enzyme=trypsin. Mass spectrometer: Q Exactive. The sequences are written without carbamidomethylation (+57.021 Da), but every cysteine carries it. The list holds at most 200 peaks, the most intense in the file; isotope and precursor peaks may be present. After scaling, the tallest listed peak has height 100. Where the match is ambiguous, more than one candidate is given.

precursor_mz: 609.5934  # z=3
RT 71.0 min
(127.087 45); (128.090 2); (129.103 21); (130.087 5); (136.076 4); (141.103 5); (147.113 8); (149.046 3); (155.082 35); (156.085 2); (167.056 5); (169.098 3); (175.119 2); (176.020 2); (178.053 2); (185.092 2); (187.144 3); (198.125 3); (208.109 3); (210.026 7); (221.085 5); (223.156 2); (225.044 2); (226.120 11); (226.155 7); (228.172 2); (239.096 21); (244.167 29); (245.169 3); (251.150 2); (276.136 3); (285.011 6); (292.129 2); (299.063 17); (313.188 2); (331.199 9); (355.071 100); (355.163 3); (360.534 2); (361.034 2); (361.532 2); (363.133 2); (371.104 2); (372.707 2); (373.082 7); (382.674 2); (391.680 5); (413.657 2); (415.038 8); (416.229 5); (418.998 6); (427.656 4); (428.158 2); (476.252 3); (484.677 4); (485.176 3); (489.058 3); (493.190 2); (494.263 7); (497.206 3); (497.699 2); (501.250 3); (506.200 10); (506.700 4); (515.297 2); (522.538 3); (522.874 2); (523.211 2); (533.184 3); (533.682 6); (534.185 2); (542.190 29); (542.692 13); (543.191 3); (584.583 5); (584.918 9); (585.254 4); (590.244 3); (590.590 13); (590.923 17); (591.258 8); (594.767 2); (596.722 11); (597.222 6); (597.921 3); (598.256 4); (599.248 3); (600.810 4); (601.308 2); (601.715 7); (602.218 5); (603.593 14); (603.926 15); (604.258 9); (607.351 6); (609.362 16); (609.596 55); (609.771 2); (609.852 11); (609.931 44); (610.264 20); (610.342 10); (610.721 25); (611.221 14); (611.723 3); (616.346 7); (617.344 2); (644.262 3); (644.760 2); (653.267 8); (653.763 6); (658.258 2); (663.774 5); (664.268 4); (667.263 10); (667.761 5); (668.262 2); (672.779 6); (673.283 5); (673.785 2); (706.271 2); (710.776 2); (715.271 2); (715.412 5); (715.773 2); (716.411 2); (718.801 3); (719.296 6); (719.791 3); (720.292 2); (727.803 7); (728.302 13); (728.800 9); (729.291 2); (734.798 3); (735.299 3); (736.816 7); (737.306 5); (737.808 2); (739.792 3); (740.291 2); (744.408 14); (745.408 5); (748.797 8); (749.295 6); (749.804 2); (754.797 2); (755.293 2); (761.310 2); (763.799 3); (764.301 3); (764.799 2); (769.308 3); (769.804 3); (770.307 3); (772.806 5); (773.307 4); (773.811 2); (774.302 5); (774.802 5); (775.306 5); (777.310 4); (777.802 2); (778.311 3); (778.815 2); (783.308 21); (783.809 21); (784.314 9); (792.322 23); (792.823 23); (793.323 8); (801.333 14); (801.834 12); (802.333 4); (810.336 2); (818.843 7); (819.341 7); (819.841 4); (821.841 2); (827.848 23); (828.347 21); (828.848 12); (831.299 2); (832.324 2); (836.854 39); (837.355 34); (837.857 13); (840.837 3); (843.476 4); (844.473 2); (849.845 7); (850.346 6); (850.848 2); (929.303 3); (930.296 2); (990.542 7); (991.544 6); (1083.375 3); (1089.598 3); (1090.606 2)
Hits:
1. GPAEQFGENDHIYSPK, carrying a calcium ion in place of two protons (+37.947 Da) at an undetermined site 90%
Assigned peaks:
a2: 127.087
a2 iso1: 128.090
y1-H2O: 129.103
y1-NH3: 130.087
immonium Y: 136.076
int(PA-CO): 141.103
y1: 147.113
b2: 155.082
b2 iso1: 156.085
int(PA): 169.098
int(SP): 185.092
a3: 198.125
b3-H2O: 208.109
int(HI-CO): 223.156
b3: 226.120
y2-H2O: 226.155
y2: 244.167
y2 iso1: 245.169
int(HI): 251.150
int(QF): 276.136
y3-H2O: 313.188
y3: 331.199
b4: 355.163
y6++: 372.707
y4-H2O: 476.252
y4: 494.263
int(HIYS): 501.250
y10-H2O++: 590.244
y15+++: 590.590
y15+++ iso1: 590.923
y15+++ iso2: 591.258
y10++: 599.248
b11-H2O++: 601.715
b11-H2O++ iso1: 602.218
precursor-H2O+++: 603.593
precursor-H2O+++ iso1: 603.926
precursor-H2O+++ iso2: 604.258
y5: 607.351
precursor+++: 609.596
precursor+++ iso1: 609.931
precursor+++ iso2: 610.264
b12-H2O++: 658.258
y11-H2O++: 663.774
b12++: 667.263
b12++ iso1: 667.761
b12++ iso2: 668.262
y11++: 672.779
y11++ iso1: 673.283
y11++ iso2: 673.785
y12-H2O++: 727.803
y12-NH3++: 728.302
y12-NH3++ iso1: 728.800
y12++: 736.816
b13-H2O++: 739.792
b13-H2O++ iso1: 740.291
y6: 744.408
y6 iso1: 745.408
b13++: 748.797
b13++ iso1: 749.295
b13++ iso2: 749.804
b14-H2O++: 783.308
b14-H2O++ iso1: 783.809
b14-H2O++ iso2: 784.314
y13++: 801.333
y13++ iso1: 801.834
y13++ iso2: 802.333
y14-H2O++: 827.848
y14-H2O++ iso1: 828.347
y14-H2O++ iso2: 828.848
b15-NH3++: 832.324
y14++: 836.854
y14++ iso1: 837.355
y14++ iso2: 837.857
b15++: 840.837
b10: 1083.375